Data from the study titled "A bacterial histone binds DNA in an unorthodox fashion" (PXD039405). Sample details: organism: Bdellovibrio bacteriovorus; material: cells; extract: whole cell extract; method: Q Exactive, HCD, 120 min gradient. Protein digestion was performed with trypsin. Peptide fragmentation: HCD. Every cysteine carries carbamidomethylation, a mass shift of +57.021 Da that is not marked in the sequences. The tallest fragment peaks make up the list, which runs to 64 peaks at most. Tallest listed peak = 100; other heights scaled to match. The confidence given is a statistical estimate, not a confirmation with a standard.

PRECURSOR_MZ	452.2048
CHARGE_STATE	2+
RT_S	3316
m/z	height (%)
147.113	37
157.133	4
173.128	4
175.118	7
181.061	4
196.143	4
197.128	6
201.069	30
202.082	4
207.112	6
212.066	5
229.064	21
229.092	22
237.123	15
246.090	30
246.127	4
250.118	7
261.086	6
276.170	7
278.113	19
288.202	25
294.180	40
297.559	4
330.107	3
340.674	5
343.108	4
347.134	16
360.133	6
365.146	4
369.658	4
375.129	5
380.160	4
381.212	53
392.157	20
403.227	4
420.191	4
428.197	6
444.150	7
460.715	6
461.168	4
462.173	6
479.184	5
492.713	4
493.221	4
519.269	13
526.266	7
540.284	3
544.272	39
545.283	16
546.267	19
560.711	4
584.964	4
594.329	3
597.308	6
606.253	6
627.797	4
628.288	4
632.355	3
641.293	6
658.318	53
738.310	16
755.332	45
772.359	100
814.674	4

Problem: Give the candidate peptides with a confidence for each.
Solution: MNNYSFK
Reliability: 99%
Alternatives: nothing close

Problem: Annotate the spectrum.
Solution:
ion	m/z
y1	147.113
y2	294.180
y3	381.212
y4	544.272
y5	658.318
y6	772.359
b2	246.090
b3	360.133
y2-H2O	276.170
y4-H2O	526.266
y5-NH3	641.293
y6-NH3	755.332
b2-NH3	229.064
b3-NH3	343.108
NN internal	229.092
NY-CO internal	250.118
NY internal	278.113
NYS-H2O internal	347.134
NYS internal	365.146
NNY internal	392.157
NNYS internal	479.184